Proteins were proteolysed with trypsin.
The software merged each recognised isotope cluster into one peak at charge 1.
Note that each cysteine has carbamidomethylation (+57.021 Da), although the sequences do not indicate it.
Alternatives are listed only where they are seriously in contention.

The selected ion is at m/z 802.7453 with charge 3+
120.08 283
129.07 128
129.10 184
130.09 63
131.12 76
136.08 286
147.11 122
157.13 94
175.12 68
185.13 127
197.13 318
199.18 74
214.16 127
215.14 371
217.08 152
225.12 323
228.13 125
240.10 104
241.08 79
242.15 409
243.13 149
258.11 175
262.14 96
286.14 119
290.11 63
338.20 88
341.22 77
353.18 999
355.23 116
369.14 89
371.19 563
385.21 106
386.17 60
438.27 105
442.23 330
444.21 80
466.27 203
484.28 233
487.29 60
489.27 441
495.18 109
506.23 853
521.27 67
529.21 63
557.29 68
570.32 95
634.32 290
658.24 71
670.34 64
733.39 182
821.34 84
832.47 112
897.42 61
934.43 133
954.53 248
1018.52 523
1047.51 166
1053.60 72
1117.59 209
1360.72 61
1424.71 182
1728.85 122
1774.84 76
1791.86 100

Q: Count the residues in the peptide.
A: It contains 21 residues.

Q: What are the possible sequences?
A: ELQLLQEQGSYVGEVVKPM[Oxidation]DK 0.95

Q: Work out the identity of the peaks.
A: y1 (147.11), y2 (262.14), y4 (506.23), y5 (634.32), y6 (733.39), y7 (832.47), y9 (1018.52), y10 (1117.59), y13 (1424.71), b2 (243.13), b3 (371.19), b4 (484.28), y1-H2O (129.10), y1-NH3 (130.09), y4-CH4SO (442.23), y5-CH4SO (570.32), y9-CH4SO (954.53), y13-CH4SO (1360.72), y16-H2O (1791.86), b2-H2O (225.12), b3-H2O (353.18), b4-H2O (466.27), a2 (215.14), int LQ-CO (214.16), int QE-H2O (240.10), int LQ (242.15), int QE (258.11), int VGE (286.14), int LQL (355.23), int VGEV (385.21), int QEQ (386.17), Imm-Y (136.08)

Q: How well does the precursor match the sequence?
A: Since the calculated m/z is 802.7456, the error works out to -0.3 ppm.

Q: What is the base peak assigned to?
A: m/z 353.18 represents b3-H2O, namely the first 3 residues (ELQ), charge 1+ after loss of water.

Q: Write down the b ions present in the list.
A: b2, b3 and b4.

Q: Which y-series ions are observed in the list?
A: y1, y2, y4, y5, y6, y7, y9, y10 and y13.